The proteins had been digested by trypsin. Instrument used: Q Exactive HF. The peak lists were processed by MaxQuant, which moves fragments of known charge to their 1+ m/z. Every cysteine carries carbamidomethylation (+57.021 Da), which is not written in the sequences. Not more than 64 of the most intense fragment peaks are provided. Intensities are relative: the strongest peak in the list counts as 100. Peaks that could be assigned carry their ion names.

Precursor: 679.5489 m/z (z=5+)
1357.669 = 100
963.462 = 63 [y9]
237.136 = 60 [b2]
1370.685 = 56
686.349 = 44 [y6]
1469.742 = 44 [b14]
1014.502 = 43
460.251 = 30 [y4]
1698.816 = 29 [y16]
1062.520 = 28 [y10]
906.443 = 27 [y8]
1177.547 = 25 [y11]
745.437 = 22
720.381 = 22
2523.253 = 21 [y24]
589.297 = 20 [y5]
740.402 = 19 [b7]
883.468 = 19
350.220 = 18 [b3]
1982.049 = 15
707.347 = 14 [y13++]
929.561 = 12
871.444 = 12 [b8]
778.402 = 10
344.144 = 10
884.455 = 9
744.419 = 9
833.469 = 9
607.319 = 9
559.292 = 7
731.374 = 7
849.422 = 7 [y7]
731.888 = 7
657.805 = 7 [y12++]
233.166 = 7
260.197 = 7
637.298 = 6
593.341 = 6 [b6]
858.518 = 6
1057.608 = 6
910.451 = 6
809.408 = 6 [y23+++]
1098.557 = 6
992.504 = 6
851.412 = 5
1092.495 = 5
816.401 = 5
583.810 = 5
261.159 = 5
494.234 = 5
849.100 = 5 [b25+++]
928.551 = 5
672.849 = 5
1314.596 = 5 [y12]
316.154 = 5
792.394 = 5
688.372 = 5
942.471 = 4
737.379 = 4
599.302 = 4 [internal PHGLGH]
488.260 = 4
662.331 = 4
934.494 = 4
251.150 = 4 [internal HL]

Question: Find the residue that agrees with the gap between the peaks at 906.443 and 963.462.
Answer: The difference is 57.019, which corresponds to glycine (G), residue mass 57.021.

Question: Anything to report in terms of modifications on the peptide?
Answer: No modification to report.

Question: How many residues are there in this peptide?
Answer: Length: 32 residues.

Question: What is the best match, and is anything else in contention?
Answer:
1. VHLGSVFMPHGLGHLLGIDVHDVGGYPEGVER - very high